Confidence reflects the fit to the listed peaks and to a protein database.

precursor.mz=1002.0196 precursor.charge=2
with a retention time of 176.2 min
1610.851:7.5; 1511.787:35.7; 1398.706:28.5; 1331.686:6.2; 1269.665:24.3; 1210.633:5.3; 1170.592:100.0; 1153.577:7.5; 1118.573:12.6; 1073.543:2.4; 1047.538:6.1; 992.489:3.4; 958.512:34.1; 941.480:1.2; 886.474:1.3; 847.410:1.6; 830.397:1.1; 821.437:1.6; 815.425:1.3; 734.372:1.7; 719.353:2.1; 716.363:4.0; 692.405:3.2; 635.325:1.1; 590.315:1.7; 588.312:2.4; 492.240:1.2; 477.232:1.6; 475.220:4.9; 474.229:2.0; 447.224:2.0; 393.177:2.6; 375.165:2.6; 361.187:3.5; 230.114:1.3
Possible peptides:
  QTYVLEVPDHETVGFLR: 99%
Modifications: none
Molecular formula: C91H139N23O28
Theoretical neutral mass: 2002.0160 Da
Precursor mass error: +4.3 ppm
Bond coverage: 9 of 16
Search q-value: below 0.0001
Protein: Putative ubiquitin (BN1205_003330, B6KH70)
Position in protein: 115-131
Protein's organism: Toxoplasma gondii
Observed mass: 2002.025 Da
Order not fixed by the main ion series: Q1-T2, H10-E11, T12-R17
Matched peaks: 230.11 = b2, 375.17 = b3-H2O, 393.18 = b3, 474.23 = b4-H2O, 475.22 = b4-NH3, 492.24 = b4, 588.31 = b5-NH3, 635.33 = y11++, 692.41 = y6, 716.36 = b6-H2O, 734.37 = b6, 815.43 = b7-H2O, 941.48 = y8-NH3, 958.51 = y8, 1073.54 = y9, 1153.58 = y10-NH3, 1170.59 = y10, 1269.67 = y11, 1398.71 = y12, 1511.79 = y13, 1610.85 = y14

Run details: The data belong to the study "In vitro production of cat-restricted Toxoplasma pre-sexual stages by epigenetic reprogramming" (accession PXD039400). Species in the dataset: Homo sapiens and Toxoplasma gondii RH. Cleaved with trypsin. Tandem mass spectra were obtained on Q Exactive HF.